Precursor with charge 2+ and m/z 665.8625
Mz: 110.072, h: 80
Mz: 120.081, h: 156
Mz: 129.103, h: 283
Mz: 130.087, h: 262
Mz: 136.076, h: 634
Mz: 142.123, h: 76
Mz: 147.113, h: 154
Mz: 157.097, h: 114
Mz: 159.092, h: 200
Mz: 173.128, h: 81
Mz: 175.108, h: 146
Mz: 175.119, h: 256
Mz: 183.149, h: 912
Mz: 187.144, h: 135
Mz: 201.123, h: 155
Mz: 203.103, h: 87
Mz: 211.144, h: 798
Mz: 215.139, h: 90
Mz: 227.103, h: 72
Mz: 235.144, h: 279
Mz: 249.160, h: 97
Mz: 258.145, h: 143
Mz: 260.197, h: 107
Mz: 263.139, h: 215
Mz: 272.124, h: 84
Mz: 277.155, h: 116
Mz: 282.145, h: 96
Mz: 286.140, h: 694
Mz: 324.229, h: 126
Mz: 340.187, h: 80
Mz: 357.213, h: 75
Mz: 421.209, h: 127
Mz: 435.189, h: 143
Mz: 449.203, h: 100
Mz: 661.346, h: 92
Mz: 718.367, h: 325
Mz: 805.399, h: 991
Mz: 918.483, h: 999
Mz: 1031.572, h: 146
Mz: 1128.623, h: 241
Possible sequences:
#1 TTPIISGGMNALR - 99%
Assignments:
175.108 a2+
175.119 y1+
203.103 b2+
258.145 int. ISG
282.145 b3-H2O+
324.229 int. PII
661.346 y6+
718.367 y7+
805.399 y8+
918.483 y9+
1031.572 y10+
1128.623 y11+

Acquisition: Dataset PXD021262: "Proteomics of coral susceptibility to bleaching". Experimental condition: organism: Montipora capitata; material: coral tissue and skeletal matrix. Proteins were proteolysed with trypsin. Spectra were acquired by HCD fragmentation; the instrument was Q Exactive.